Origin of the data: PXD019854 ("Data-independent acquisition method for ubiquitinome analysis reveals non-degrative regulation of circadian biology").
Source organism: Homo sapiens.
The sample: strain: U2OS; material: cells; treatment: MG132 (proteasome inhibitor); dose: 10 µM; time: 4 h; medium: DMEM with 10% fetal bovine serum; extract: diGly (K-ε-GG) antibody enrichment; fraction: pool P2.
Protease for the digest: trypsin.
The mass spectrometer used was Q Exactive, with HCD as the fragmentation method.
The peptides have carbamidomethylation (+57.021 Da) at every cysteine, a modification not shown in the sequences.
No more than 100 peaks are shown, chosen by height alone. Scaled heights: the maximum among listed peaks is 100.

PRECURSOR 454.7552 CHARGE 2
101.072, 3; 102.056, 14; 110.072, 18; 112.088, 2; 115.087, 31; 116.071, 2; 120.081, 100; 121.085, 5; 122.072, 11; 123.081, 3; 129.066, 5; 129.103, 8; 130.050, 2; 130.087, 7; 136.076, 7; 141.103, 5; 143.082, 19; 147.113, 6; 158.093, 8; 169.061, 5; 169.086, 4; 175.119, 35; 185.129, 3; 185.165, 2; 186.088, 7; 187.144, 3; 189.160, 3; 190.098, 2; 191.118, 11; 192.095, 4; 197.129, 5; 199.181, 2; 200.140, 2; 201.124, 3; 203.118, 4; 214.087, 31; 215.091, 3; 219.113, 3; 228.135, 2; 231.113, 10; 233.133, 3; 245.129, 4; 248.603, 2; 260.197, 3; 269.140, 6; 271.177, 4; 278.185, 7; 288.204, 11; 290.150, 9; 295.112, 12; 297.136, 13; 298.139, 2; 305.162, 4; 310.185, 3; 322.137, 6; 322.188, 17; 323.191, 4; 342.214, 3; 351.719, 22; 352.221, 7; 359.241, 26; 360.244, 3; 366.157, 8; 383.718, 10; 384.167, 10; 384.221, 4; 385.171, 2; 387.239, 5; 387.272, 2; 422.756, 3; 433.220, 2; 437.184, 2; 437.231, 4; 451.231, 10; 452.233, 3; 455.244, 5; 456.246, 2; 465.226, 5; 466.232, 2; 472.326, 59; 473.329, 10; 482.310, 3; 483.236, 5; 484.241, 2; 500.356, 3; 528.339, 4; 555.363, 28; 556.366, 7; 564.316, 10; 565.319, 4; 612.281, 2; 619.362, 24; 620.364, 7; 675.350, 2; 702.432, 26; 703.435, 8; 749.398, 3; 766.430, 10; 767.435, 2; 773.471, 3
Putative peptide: AAFM[+15.9949]LALR
Estimated confidence: very strong, 99%
Mods: oxidation on M4
Calculated monoisotopic mass: 907.4950 Da
Error: +1.0 ppm
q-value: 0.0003
Protein: Cullin-9 (CUL9, Q8IWT3)
Position in protein: 1520-1527
Taxon: Homo sapiens
Measured neutral mass: 907.496 Da
Stretches of unproven order: none
Labelled peaks: y1 +R 175.119 | y2 +L 288.204 | y3 +A 359.241 | y4 +L 472.326 | y5 +M[+15.9949] 619.362 | y5(2+) 310.185 | y6 +F 766.430 | y6(2+) 383.718 | b2 +AA 143.082 | b3 +F 290.150 | b4 +M[+15.9949] 437.184 | y1-17 158.093 | y2-17 271.177 | y3-17 342.214 | y5-64 555.363 | y5-64(2+) 278.185 | y6-64 702.432 | y6-17 749.398 | y6-64(2+) 351.719 | y7-64 773.471 | a2 115.087 | parent-64(2+) 422.756 | int LA 185.129 | int AF-28 191.118 | int AF 219.113 | int FM[+15.9949] 295.112 | immonium R-17 112.088 | immonium F 120.081 | immonium F iso1 121.085 | y6-64(2+) iso1 352.221 | y3 iso1 360.244 | y6(2+) iso1 384.221 | y4 iso1 473.329 | y5-64 iso1 556.366 | y5 iso1 620.364 | y6-64 iso1 703.435 | y6 iso1 767.435